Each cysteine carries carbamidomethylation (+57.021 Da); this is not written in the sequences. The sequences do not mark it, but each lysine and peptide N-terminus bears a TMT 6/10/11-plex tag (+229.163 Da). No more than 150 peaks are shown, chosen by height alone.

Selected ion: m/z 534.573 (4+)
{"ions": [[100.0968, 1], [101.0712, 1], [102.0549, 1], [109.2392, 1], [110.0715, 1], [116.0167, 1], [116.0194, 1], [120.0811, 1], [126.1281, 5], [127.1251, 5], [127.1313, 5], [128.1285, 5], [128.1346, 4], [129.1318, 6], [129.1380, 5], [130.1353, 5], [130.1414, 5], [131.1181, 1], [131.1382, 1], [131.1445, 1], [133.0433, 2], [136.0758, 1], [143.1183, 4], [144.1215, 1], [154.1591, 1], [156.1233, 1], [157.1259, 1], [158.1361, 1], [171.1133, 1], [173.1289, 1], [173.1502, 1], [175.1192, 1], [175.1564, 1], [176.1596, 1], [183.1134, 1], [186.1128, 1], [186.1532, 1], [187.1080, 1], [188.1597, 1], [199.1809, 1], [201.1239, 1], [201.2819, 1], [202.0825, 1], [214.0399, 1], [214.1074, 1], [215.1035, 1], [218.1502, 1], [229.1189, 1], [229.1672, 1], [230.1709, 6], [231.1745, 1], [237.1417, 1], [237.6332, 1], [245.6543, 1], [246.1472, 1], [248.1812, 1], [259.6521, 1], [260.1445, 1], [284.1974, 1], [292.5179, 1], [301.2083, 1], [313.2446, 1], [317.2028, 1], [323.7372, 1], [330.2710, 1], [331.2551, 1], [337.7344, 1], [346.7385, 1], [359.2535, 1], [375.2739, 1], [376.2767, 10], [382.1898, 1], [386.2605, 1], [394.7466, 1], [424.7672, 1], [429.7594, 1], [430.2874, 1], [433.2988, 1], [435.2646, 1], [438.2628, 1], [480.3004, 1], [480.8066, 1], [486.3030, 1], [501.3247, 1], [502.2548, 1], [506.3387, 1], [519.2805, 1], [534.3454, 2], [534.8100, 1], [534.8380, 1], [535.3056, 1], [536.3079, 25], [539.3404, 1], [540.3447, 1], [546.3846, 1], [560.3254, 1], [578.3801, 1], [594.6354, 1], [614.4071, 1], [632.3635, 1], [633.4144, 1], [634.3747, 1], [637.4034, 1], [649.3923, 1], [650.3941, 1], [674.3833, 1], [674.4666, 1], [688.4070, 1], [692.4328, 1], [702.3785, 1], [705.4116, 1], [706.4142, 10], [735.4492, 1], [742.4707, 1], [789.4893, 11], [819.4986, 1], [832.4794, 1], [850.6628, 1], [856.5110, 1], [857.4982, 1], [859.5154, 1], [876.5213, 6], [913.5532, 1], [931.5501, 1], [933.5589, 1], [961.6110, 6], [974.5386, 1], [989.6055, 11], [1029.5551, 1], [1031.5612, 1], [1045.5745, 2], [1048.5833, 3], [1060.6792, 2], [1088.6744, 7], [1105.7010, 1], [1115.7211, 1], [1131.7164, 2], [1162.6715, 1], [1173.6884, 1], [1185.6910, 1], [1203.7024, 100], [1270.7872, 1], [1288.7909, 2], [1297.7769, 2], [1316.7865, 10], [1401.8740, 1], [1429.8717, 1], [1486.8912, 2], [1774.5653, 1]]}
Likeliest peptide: SKDSLVDIIGICK
Estimated probability: 99%
Mods: only the fixed ones; Theoretical neutral mass: 2134.2640 Da; Backbone bonds with an ion: 12 of 12; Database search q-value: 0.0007; Residues the ladder does not order: none
Identified fragments:
ion	m/z
reporter	126.1281
reporter	127.1251
reporter	127.1313
reporter	128.1285
reporter	128.1346
reporter	129.1318
reporter	129.1380
reporter	130.1353
reporter	130.1414
reporter	131.1382
reporter	131.1445
C(cam) immonium	133.0433
int IG-CO	143.1183
int IG-CO iso1	144.1215
int IG	171.1133
int SL-CO	173.1289
int SL-H2O	183.1134
int VD-CO	187.1080
int SL	201.1239
int VD	215.1035
int DI	229.1189
cleaved tag	230.1709
cleaved tag iso1	231.1745
y(2)-NH3++	260.1445
int IIG	284.1974
b(1)	317.2028
b(2)++	337.7344
y(1)-NH3	359.2535
y(1)	376.2767
b(4)-H2O++	429.7594
b(5)-H2O++	486.3030
y(2)-NH3	519.2805
y(2)	536.3079
int KDS	560.3254
y(3)-NH3	632.3635
y(3)	649.3923
y(3) iso1	650.3941
b(2)	674.4666
y(4)-H2O	688.4070
y(4)	706.4142
b(3)	789.4893
y(5)	819.4986
b(4)	876.5213
a(5)	961.6110
b(5)	989.6055
a(6)	1060.6792
b(6)	1088.6744
b(7)-H2O	1185.6910
b(7)	1203.7024
a(8)	1288.7909
b(8)	1316.7865
a(9)	1401.8740
b(9)	1429.8717
b(10)	1486.8912

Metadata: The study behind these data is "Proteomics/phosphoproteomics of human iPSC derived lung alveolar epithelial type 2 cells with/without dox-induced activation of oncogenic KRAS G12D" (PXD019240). The biological material was derived from Homo sapiens. The sample: strain: iPSC line with NKX2-1 GFP and SFTPC tdTomato reporters; material: iPSC-derived alveolar epithelial type 2 cells; genotype: doxycycline-inducible KRAS G12D in AAVS1; extract: whole proteome; tmt mix: doxycycline vs vehicle. Protease for the digest: trypsin. Measurements were performed with Q Exactive HF-X as the instrument. The software merged each recognised isotope cluster into one peak at charge 1.